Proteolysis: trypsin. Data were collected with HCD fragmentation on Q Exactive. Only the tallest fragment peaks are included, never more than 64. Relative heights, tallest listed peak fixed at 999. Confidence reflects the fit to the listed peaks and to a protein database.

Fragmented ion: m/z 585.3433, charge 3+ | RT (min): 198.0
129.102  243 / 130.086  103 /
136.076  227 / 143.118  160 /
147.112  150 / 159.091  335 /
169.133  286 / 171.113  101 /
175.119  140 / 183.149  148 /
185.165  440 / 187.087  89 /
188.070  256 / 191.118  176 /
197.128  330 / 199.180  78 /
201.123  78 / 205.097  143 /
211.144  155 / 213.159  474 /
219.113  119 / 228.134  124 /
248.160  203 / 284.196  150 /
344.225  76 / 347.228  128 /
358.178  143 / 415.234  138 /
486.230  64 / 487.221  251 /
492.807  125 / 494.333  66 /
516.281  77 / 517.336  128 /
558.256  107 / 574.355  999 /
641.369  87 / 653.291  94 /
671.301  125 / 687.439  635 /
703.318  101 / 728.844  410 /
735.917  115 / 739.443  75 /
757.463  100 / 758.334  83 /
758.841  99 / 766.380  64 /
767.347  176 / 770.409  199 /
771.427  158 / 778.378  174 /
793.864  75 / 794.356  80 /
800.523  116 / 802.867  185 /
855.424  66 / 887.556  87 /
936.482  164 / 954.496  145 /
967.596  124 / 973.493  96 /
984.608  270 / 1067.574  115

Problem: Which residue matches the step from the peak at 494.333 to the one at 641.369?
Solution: Taking the difference yields 147.036, in agreement with methionine (M) with oxidation, residue mass 147.035.

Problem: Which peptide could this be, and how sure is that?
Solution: VLAPLM(ox)EPSILGGIVTK, probability 0.99

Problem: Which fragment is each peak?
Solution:
y1-H2O	129.102
y1-NH3	130.086
int(LG-CO)	143.118
y1	147.112
int(LG)	171.113
int(PL-CO)	183.149
a2	185.165
int(SI)	201.123
int(PL)	211.144
b2	213.159
int(LGG)	228.134
y2	248.160
b3	284.196
y7²⁺	344.225
y3	347.228
int(PLM(ox))	358.178
int(PLM(ox)E)	487.221
y10²⁺	492.807
b5	494.333
y5	517.336
y6	574.355
b6	641.369
y7	687.439
y14²⁺	735.917
b7	770.409
y15²⁺	771.427
y8	800.523
y9	887.556
b9-H2O	936.482
b9	954.496
y10	984.608
b10	1067.574

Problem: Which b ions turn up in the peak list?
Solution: b2, b3, b5, b6, b7, b9 and b10.

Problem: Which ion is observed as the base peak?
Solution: Ion: y6. m/z: 574.355. Corresponds to the last 6 residues (GGIVTK), charge 1+.

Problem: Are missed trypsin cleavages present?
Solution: There are none.

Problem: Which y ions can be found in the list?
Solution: y1, y2, y3, y5, y6, y7, y8, y9, y10, y14 and y15.